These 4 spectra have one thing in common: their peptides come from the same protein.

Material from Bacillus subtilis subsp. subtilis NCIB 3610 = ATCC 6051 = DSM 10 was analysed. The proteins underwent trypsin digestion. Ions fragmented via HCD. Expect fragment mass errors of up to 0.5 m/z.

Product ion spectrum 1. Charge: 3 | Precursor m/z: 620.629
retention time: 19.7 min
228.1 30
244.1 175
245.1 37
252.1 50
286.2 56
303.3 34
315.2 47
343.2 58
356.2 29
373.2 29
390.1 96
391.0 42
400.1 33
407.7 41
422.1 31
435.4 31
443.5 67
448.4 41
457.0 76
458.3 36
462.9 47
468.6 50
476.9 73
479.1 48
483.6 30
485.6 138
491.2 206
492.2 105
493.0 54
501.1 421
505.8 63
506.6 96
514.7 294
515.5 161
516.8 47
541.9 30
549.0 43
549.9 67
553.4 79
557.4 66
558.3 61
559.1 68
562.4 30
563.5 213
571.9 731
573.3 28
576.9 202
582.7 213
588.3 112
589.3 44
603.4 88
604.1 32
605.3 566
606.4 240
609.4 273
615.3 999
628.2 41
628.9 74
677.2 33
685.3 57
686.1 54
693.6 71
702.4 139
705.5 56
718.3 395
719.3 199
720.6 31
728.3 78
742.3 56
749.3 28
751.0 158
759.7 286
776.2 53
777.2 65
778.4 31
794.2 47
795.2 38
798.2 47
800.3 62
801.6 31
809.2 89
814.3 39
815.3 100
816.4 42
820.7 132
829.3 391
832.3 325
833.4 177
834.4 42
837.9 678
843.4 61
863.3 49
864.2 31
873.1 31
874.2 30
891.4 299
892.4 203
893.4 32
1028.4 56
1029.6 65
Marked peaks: y3 +SQR 390.1, y4 +T 491.2, y5 +N 605.3, y6 +L 718.3, y7 +N 832.3, y12(2+) 759.7, y13(2+) +V 809.2, y14(2+) +G 837.9, b3 +DAG 244.1, b4 +V 343.2, b7 +DRY 777.2, b8 +N 891.4, b9 +H 1028.4, b9(2+) 514.7, b10(2+) +N 571.9, b15(2+) 843.4, y2-NH3 286.2, y3-NH3 373.2, y5-NH3 588.3, y7-NH3 815.3, y5-NH3+i 589.3, y5+i 606.4, y6+i 719.3, b7+i 778.4, y7-NH3+i 816.4, y7+i 833.4, b8+i 892.4
Top hit: DAGVDRYNHNLNTSQR
Chance of being right: 0.99

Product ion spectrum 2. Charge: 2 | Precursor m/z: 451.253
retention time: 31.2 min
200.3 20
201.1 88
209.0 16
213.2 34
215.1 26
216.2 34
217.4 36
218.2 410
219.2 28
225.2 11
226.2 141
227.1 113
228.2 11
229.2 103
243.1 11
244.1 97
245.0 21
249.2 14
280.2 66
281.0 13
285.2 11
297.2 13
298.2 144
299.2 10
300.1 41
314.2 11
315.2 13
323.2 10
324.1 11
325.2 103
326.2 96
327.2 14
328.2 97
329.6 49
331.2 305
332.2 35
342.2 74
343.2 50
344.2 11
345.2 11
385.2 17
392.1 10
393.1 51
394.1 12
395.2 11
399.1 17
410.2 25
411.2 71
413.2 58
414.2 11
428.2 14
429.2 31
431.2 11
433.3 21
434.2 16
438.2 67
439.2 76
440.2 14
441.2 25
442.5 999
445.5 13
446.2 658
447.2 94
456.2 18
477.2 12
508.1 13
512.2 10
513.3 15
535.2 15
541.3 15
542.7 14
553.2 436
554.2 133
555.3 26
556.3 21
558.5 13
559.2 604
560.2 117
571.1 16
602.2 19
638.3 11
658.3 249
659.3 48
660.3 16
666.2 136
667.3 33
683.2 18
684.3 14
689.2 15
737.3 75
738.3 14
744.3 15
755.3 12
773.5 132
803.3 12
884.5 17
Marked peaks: y2 +AK 218.2, y3 +I 331.2, y4 +D 446.2, y5 +I 559.2, y5(2+) 280.2, y6 +V 658.3, y7 +D 773.5, b2 +QD 244.1, y2-NH3 201.1, y4-NH3 429.2, b2-H2O 226.2, b3-H2O 325.2, b4-H2O 438.2, b4-NH3 439.2, b5-H2O 553.2, b6-H2O 666.2, b7-H2O 737.3, a2 216.2, prec-H2O(2+) 442.5, b4-NH3+i 440.2, y4+i 447.2, y5+i 560.2, y6+i 659.3
Top hit: QDVIDIAK
Chance of being right: 0.99

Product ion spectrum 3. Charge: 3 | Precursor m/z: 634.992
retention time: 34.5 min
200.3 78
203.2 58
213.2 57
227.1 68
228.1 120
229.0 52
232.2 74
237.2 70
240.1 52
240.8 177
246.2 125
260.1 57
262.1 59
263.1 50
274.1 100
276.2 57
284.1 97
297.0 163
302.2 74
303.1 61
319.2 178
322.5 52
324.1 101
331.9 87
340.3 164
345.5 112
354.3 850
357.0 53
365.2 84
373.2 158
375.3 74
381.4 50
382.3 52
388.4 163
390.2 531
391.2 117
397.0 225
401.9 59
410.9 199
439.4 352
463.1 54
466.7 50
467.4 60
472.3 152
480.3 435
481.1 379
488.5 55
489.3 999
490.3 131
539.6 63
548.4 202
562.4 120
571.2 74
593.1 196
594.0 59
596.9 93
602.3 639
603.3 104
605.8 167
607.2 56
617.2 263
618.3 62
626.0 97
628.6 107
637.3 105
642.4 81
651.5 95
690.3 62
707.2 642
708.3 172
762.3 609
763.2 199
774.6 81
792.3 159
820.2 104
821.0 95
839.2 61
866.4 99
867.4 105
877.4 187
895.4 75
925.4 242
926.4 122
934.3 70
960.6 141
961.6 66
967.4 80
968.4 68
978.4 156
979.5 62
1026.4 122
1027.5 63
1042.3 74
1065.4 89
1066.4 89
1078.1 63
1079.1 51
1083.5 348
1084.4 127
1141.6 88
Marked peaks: y2 +GR 232.2, y3 +S 319.2, y4 +A 390.2, y5 +V 489.3, y6 +I 602.3, y7 +C[+57.0215] 762.3, y8 +Y 925.4, y9 +T 1026.4, y10 +G 1083.5, b2 +RA 228.1, b3 +H 365.2, b4 +D 480.3, b4(2+) 240.8, b5 +L 593.1, b5(2+) 297.0, b6 +N 707.2, b6(2+) 354.3, b7 +I 820.2, b7(2+) 410.9, b8 +G 877.4, b8(2+) 439.4, b9 +T 978.4, b10 +Y 1141.6, b11(2+) +C[+57.0215] 651.5, b6-NH3 690.3, b10-H2O(2+) 562.4, b11-H2O(2+) 642.4, y4+i 391.2, y5+i 490.3, b5+i 594.0, y6+i 603.3, b6+i 708.3, y7+i 763.2, y8+i 926.4, b9+i 979.5, y9+i 1027.5, y10+i 1084.4
Top hit: RAHDLNIGTYC[+57.0215]IVASGR
Chance of being right: 0.99

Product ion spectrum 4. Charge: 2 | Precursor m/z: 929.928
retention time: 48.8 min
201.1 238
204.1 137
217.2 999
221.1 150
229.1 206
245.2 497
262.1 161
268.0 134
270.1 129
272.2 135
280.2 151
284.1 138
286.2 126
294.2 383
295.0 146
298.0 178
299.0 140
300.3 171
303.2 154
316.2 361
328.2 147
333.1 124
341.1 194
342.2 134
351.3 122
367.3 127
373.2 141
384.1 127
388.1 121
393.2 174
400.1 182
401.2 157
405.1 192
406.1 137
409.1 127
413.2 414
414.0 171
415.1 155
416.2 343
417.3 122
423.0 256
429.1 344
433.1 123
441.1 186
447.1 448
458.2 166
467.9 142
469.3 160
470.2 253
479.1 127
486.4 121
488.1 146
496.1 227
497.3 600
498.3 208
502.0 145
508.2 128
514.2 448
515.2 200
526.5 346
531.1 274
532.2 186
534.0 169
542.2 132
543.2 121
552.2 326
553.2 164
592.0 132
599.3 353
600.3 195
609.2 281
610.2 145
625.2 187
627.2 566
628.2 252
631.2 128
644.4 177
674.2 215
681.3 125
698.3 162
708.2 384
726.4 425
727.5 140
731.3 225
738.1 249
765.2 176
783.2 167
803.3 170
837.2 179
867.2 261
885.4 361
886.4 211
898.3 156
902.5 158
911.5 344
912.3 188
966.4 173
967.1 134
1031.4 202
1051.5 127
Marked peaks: y2 +M[+15.9949]K 294.2, y3 +E 423.0, y4 +E 552.2, y7 +ESV 867.2, y8 +V 966.4, b2 +ML 245.2, b4 +SD 447.1, b4-H2O 429.1, b5-H2O 542.2, b6-H2O 599.3, a2 217.2
Top hit: MLSDLGFEVESVEEM[+15.9949]K
Chance of being right: 0.99

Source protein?
Biotin synthase (bioB, P53557).

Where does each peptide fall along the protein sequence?
RAHDLNIGTYCIVASGR (99-115), DAGVDRYNHNLNTSQR (157-172), QDVIDIAK (213-220), MLSDLGFEVESVEEMK (313-328).

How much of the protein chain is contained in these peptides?
Of the 335 residues in the protein, the peptides cover 57, or 17%.